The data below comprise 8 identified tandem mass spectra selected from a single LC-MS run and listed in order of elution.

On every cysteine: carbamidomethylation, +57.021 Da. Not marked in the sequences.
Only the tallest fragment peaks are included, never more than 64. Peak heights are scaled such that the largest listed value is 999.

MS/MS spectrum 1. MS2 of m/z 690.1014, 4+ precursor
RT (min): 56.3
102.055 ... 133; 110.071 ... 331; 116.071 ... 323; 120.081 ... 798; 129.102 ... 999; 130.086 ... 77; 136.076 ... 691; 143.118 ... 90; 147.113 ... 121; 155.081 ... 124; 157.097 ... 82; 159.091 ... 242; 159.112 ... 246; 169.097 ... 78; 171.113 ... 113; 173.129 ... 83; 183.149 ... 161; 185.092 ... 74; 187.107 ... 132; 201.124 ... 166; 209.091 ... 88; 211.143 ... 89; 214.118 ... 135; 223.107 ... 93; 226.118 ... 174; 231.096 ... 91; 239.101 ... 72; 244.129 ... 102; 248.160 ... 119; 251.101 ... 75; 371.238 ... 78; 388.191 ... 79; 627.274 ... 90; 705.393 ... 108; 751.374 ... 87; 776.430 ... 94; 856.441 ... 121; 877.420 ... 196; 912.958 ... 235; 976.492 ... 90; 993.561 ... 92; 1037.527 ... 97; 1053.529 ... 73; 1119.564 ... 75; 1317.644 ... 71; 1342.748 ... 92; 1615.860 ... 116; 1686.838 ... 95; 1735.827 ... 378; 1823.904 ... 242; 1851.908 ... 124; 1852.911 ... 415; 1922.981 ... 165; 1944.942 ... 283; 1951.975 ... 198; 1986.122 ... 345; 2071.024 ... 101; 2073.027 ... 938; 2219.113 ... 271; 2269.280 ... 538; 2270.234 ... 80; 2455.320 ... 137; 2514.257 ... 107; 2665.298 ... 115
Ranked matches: {"DKTEFSIIHYAGKVDYNASAWLTK": "90%"}
Annotated peaks:
y1 147.113
y2 248.160
y6 705.393
y7 776.430
y9 1053.529
y15 1686.838
y16 1823.904
y22 2514.257
b2 244.129
y1-H2O 129.102
y1-NH3 130.086
y2-NH3^2 116.071
b2-H2O 226.118
imm(E) 102.055
imm(H) 110.071
imm(F) 120.081
imm(Y) 136.076
imm(W) 159.091

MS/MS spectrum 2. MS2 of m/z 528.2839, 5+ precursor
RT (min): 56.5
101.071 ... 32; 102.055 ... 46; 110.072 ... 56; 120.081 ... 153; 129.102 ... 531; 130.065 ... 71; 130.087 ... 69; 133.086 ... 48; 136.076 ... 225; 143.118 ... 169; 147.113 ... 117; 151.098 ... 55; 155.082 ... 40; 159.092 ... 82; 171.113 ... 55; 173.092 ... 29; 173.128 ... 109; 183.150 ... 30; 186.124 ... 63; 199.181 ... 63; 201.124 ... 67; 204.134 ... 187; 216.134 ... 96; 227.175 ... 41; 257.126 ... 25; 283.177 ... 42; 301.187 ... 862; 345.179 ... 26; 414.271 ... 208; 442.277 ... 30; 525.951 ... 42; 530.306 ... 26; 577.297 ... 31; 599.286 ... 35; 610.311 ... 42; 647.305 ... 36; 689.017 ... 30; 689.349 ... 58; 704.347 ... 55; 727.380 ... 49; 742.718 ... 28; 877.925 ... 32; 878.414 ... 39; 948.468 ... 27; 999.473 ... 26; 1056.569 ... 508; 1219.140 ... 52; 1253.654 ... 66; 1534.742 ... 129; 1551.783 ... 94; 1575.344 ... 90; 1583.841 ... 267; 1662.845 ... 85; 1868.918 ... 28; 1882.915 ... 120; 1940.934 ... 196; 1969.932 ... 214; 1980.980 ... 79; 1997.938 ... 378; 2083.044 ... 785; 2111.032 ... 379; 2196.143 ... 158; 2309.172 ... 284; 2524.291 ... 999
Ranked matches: {"ISKEEAMRWFQQKYDGIILPGK": "99%"}
Annotated peaks:
y1 147.113
y2 204.134
y3 301.187
y3^2 151.098
y4 414.271
y18^3 727.380
y19 2309.172
y20^2 1219.140
y21 2524.291
b2 201.124
b12 1534.742
b13 1662.845
b15 1940.934
b16 1997.938
b16^2 999.473
b17 2111.032
b17^3 704.347
y1-H2O 129.102
y1-NH3 130.087
y2-H2O 186.124
y3-H2O 283.177
y21-H2O^2 1253.654
a2 173.128
a17 2083.044
internal GI-CO 143.118
internal PG 155.082
internal GI 171.113
internal II-CO 199.181
internal SK 216.134
internal II 227.175
internal QQ 257.126
internal SKE 345.179
imm(Q) 101.071
imm(E) 102.055
imm(F) 120.081
imm(Y) 136.076
imm(W) 159.092

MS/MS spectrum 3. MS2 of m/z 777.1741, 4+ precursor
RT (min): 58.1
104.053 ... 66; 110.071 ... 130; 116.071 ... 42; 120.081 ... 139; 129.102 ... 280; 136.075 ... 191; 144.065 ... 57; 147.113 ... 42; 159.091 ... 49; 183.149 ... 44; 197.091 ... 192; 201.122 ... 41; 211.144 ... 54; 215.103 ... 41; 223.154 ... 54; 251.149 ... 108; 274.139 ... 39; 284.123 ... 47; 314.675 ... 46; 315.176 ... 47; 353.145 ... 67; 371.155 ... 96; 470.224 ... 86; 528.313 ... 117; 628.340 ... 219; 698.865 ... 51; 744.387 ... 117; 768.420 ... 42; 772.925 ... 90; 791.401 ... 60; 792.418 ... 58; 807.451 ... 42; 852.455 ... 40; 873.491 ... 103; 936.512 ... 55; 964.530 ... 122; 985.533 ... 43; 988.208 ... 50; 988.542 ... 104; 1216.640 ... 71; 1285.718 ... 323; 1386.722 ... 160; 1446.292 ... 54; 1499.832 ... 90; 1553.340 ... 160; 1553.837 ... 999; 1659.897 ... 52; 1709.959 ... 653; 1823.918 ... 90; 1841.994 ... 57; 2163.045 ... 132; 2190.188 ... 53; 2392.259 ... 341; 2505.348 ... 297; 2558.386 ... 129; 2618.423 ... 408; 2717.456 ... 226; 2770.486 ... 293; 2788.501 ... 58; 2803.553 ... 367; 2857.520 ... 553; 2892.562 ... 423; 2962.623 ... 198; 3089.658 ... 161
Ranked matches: {"(ac)-TASSVLLHTGQKMPLIGLGTWKSEPGQVK": "90%"}
Annotated peaks:
y1 147.113
y5 528.313
y7 744.387
y11 1216.640
y13 1386.722
y14 1499.832
y16 1709.959
y22 2392.259
y23 2505.348
y24 2618.423
y24^3 873.491
y27^2 1446.292
y27^3 964.530
y28 2962.623
y28^3 988.208
b1 144.065
b2 215.103
b13^2 698.865
y1-H2O 129.102
b2-H2O 197.091
b3-H2O 284.123
b4-H2O 371.155
b5-H2O 470.224
b18-H2O^2 936.512
a1 116.071
a3 274.139
precursor-NH3^4 772.925
precursor^2 1553.340
internal PL-CO 183.149
internal PL 211.144
internal LH-CO 223.154
internal LH 251.149
imm(M) 104.053
imm(H) 110.071
imm(W) 159.091
y28^3+i 988.542

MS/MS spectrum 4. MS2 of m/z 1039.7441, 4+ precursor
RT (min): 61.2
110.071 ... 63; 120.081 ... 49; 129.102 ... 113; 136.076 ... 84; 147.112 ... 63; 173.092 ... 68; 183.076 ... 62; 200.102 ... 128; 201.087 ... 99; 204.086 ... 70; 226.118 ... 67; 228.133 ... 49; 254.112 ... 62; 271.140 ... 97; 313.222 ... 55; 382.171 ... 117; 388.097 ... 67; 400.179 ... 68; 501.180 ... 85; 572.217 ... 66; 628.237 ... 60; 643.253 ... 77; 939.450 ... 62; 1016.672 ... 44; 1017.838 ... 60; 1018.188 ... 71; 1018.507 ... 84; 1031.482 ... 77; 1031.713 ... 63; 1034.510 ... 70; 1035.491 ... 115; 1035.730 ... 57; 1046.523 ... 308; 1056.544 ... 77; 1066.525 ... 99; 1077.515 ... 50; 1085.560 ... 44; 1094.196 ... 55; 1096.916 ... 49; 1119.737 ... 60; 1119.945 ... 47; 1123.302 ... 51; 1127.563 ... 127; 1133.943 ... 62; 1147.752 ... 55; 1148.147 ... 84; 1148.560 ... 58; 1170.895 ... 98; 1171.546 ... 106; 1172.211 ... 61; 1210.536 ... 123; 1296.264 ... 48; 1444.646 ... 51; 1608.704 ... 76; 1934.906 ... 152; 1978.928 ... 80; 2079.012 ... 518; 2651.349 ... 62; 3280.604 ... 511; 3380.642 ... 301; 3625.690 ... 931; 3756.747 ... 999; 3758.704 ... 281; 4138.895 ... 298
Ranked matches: {"EAAQMDMVNDGVEDLRGKYVTLIYTNYENGKNDYVK": "90%"}
Annotated peaks:
y1 147.112
y9 1066.525
y12 1444.646
y16 1934.906
y22 2651.349
y26^3 1017.838
y28 3280.604
y28^3 1094.196
y30^3 1170.895
y31 3625.690
y32 3756.747
b2 201.087
b4 400.179
y1-H2O 129.102
b2-H2O 183.076
b3-H2O 254.112
b4-H2O 382.171
b6-H2O 628.237
a2 173.092
precursor-NH3^4 1035.491
internal AQ 200.102
imm(Y) 136.076

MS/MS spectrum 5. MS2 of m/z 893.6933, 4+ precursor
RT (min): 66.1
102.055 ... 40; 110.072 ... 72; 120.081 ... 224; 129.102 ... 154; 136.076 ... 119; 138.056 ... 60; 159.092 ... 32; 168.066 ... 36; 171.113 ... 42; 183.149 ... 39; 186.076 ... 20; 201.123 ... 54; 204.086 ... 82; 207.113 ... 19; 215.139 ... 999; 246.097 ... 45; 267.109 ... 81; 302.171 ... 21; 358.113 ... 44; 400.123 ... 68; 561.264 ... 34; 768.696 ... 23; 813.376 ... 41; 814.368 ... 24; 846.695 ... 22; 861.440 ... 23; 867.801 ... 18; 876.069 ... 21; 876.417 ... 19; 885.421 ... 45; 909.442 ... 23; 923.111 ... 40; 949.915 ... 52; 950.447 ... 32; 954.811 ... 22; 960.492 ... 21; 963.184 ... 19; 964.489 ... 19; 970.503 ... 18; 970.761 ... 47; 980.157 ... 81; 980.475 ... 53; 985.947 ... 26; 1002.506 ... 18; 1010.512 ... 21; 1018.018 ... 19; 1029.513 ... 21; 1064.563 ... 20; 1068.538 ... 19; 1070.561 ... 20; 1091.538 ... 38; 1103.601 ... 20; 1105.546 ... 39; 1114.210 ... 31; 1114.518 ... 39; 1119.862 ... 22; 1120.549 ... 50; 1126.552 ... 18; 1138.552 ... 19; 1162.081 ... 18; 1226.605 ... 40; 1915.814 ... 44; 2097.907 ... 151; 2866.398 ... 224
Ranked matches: {"HEYQANGPEDLNRTCIAEKLGGSLIVAFEGSPV": "90%"}
Annotated peaks:
y2 215.139
y3 302.171
b2 267.109
b14^2 813.376
b16^2 949.915
b24^3 885.421
b25^3 923.111
b26 2866.398
b31^3 1119.862
internal LG 171.113
internal SL 201.123
imm(E) 102.055
imm(H) 110.072
imm(F) 120.081
imm(Y) 136.076

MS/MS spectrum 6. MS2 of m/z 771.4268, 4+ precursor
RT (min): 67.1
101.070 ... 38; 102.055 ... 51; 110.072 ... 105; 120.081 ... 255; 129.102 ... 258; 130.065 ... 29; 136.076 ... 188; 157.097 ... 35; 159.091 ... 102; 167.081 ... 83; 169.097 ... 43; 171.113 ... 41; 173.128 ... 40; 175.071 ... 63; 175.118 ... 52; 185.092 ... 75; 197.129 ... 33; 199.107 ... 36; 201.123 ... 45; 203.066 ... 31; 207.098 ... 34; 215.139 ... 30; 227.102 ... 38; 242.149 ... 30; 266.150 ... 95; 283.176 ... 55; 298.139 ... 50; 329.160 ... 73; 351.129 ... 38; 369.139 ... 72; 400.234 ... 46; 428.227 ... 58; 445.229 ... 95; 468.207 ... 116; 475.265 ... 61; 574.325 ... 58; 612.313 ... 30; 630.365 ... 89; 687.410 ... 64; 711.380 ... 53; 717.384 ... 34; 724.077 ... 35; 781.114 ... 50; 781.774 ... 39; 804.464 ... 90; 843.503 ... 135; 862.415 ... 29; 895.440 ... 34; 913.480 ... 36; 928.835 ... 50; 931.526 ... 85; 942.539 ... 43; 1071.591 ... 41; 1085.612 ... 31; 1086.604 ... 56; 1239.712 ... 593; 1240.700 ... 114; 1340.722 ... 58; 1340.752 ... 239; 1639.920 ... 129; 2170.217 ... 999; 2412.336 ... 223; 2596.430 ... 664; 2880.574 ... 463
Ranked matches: {"DSPSVWAAVPGKTFVSITPAEVGVLVGKDR": "90%"}
Annotated peaks:
y1 175.118
y4 475.265
y4^3 159.091
y5 574.325
y6 687.410
y8 843.503
y12 1239.712
y13 1340.752
y16 1639.920
y21 2170.217
y21^2 1085.612
y21^3 724.077
y24^3 804.464
y28 2880.574
b2 203.066
y3-H2O 400.234
b4-H2O 369.139
b5-H2O 468.207
b9-H2O 895.440
b18-H2O^2 913.480
a2 175.071
internal VG-CO 129.102
internal VG 157.097
internal SP-H2O 167.081
internal PA 169.097
internal AV 171.113
internal SI-CO 173.128
internal SP 185.092
internal VP 197.129
internal TP 199.107
internal SI 201.123
internal IT 215.139
internal AAV 242.149
internal PGK 283.176
internal PAE 298.139
internal WAA 329.160
internal VWAA 428.227
internal PSVWAA 612.313
imm(E) 102.055
imm(F) 120.081

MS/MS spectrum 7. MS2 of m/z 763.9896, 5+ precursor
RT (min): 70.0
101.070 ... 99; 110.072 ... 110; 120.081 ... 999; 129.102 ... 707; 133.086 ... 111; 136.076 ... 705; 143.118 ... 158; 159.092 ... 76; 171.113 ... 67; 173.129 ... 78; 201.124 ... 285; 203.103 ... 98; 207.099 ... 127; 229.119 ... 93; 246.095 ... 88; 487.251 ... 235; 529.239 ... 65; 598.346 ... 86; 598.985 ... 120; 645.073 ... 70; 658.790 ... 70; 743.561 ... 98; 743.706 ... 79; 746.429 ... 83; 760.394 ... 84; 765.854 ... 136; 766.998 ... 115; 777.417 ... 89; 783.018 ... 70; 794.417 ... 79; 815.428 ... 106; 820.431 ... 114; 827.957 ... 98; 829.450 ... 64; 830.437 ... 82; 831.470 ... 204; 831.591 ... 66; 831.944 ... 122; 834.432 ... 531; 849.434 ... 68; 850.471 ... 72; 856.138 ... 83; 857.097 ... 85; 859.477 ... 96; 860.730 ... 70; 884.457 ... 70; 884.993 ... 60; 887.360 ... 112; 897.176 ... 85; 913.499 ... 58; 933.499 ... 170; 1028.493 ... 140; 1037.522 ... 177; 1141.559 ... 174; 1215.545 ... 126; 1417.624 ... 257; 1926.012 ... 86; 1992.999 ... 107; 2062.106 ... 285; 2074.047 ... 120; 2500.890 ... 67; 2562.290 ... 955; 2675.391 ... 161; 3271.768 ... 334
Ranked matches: {"DLEKWQNNLLPSRQFGFIVLTTSAGIMDHEEAR": "90%"}
Annotated peaks:
y7 887.360
y9^2 529.239
y11 1215.545
y12^2 658.790
y13 1417.624
y14^2 765.854
y23 2562.290
y24 2675.391
b2 229.119
b8 1028.493
b9 1141.559
b17 2074.047
b17^2 1037.522
a2 201.124
precursor-H2O^5 760.394
imm(Q) 101.070
imm(H) 110.072
imm(F) 120.081
imm(W) 159.092

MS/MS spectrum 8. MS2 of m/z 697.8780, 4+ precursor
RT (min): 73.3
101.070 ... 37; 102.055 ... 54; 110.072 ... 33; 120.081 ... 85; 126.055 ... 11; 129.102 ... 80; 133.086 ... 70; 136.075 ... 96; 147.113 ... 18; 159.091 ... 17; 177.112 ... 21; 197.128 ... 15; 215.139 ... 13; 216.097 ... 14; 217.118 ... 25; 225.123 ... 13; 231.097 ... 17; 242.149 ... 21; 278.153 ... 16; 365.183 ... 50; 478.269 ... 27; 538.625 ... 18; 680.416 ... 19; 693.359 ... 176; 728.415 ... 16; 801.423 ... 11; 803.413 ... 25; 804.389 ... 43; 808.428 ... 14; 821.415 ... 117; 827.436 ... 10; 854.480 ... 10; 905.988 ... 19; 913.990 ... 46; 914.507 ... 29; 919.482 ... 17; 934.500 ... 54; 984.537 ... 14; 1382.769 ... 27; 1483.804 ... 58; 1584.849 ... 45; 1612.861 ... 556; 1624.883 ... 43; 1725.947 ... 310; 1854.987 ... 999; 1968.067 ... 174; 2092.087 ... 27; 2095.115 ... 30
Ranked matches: {"TEVTDLRRTLQGLEIELQSQLSMK": "90%"}
Annotated peaks:
y1 147.113
y2 278.153
y3 365.183
y4 478.269
y6 693.359
y7 821.415
y8 934.500
b2 231.097
b14 1612.861
b15 1725.947
b16 1854.987
b17 1968.067
b17^2 984.537
y1-H2O 129.102
y7-H2O 803.413
y7-NH3 804.389
b16-NH3^2 919.482
internal TL-H2O 197.128
internal TL 215.139
internal QS 216.097
internal LQ 242.149
imm(Q) 101.070
imm(E) 102.055

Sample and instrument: The sample was prepared from Mus musculus. Proteins were subjected to digestion with trypsin. Spectra from Q Exactive.